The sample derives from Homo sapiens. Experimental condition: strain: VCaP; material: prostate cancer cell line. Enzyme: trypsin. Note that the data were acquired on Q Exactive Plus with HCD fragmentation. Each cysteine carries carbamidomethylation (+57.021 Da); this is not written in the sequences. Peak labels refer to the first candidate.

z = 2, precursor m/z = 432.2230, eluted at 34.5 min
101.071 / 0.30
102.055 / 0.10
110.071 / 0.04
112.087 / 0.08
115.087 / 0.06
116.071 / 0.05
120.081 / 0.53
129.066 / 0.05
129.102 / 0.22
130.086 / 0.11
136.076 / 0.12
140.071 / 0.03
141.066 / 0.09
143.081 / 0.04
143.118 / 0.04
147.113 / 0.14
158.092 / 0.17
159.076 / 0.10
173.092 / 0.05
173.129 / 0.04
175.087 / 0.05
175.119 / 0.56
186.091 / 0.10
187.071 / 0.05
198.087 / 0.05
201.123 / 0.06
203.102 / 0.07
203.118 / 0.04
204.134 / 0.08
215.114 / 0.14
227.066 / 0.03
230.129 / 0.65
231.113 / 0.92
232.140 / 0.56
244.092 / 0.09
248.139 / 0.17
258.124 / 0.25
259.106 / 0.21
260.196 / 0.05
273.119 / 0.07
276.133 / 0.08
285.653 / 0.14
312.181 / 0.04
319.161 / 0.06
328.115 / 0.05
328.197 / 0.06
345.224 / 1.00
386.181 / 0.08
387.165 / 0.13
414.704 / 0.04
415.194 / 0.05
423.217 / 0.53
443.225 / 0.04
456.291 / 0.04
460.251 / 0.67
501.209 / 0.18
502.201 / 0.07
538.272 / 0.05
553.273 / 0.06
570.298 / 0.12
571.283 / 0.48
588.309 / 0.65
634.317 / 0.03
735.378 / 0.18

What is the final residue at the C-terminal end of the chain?
Arginine, written R.

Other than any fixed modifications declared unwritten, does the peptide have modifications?
No.

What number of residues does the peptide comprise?
Number of residues: 7.

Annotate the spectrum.
y1 at 175.119 | y2 at 232.140 | y3 at 345.224 | y4 at 460.251 | y5 at 588.309 | y6 at 735.378 | b2 at 276.133 | y1-NH3 at 158.092 | y2-NH3 at 215.114 | y3-NH3 at 328.197 | y4-NH3 at 443.225 | y5-H2O at 570.298 | y5-NH3 at 571.283 | y5-H2O^2 at 285.653 | b2-H2O at 258.124 | b2-NH3 at 259.106 | b3-H2O at 386.181 | b3-NH3 at 387.165 | b4-H2O at 501.209 | a1 at 101.071 | a2 at 248.139 | prec-H2O^2 at 423.217 | int(QD) at 244.092 | imm. R-NH3 at 112.087 | imm. F at 120.081

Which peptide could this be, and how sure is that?
  QFQDLGR (near certain)

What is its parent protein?
Probable ATP-dependent RNA helicase DDX23 (DDX23, Q9BUQ8), residues 197 to 203.